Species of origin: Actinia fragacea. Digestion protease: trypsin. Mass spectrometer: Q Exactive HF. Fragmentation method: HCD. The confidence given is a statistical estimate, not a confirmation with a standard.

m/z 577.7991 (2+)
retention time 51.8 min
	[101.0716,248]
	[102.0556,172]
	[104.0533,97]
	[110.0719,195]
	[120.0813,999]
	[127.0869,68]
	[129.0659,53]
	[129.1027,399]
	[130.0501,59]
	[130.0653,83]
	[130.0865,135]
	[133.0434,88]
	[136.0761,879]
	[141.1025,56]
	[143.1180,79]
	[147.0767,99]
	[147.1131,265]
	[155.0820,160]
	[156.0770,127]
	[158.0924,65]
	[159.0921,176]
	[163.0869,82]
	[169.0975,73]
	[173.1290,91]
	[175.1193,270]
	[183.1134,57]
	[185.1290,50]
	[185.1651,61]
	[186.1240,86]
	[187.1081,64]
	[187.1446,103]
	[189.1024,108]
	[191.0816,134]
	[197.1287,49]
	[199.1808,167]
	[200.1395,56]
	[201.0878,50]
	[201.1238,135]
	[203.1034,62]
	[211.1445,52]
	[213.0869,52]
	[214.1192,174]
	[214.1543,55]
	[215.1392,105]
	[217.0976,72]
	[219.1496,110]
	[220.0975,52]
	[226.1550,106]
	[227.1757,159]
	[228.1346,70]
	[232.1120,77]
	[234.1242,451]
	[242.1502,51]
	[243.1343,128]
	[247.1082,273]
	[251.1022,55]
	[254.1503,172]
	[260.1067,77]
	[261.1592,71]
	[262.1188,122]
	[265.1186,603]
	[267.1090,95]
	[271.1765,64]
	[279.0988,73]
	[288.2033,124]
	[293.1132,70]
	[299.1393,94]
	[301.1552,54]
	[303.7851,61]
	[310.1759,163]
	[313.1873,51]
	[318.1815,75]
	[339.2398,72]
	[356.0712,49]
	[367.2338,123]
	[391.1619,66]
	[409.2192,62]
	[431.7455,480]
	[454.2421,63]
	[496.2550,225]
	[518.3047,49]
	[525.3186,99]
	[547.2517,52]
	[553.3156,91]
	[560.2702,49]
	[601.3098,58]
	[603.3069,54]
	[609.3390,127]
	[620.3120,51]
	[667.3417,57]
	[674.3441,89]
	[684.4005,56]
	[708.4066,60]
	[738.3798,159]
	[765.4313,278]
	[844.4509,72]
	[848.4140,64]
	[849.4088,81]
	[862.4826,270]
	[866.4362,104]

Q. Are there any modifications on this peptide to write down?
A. No modification to report.

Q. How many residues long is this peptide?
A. 9 residues long.

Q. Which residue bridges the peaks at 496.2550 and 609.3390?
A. For a gap of 113.0840, the match is leucine or isoleucine (L/I), with residue mass 113.0841.

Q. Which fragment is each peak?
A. 147.1131 (y1 +K), 310.1759 (y2 +Y), 496.2550 (y3 +W), 609.3390 (y4 +I), 708.4066 (y5 +V), 765.4313 (y6 +G), 862.4826 (y7 +P), 431.7455 (y7^2+), 293.1132 (b2 +EY), 129.1027 (y1-H2O), 130.0865 (y1-NH3), 102.0556 (a1), 265.1186 (a2), 254.1503 (int(PGV)), 367.2338 (int(PGVI)), 553.3156 (int(PGVIW)), 136.0761 (imm(Y)), 159.0921 (imm(W))

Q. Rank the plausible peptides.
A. EYPGVIWYK, probability 99%

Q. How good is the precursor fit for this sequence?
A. Calculated m/z: 577.7977; error: +2.5 ppm.

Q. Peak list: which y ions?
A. y1, y2, y3, y4, y5, y6 and y7.

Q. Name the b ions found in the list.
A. b2.